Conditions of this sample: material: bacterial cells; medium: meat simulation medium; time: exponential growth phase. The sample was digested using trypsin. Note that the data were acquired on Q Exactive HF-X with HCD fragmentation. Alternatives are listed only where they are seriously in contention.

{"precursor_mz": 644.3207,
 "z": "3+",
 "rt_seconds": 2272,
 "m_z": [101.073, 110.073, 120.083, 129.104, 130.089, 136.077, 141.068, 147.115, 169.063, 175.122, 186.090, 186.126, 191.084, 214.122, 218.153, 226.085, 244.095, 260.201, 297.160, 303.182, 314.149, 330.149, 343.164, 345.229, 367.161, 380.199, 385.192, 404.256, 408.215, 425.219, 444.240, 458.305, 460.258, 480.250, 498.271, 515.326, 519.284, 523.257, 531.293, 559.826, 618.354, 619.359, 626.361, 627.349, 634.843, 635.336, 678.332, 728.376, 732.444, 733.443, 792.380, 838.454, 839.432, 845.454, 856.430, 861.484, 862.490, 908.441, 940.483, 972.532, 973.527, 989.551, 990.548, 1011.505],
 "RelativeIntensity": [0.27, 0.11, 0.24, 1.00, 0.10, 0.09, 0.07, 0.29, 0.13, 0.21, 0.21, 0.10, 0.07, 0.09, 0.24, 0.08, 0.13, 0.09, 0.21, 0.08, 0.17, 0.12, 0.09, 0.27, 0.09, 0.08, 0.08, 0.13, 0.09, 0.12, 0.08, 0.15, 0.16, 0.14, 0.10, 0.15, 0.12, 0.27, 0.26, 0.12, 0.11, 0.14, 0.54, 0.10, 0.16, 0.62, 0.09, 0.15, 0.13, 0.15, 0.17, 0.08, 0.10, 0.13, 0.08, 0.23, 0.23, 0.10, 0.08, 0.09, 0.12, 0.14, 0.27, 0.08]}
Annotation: 345.229: y3, 101.073: immonium Q, 531.293: y5, 120.083: immonium F, 186.090: b2, 175.122: y1, 792.380: y7, 314.149: b3, 460.258: y4, 728.376: y7-CH4SO, 244.095: internal ADG, 169.063: b2-NH3, 110.073: immonium H, 839.432: b7, 678.332: y6, 940.483: b8, 1011.505: b9
Call: ANQLQHFTAQNM(ox)ADGLR (firm)
Modified residues: oxidation on M12
Calculated mass: 1929.9115 Da
Bond coverage: 11 of 16
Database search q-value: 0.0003
Residues whose order the peaks leave open: A1-N2, L4-F7, G15-L16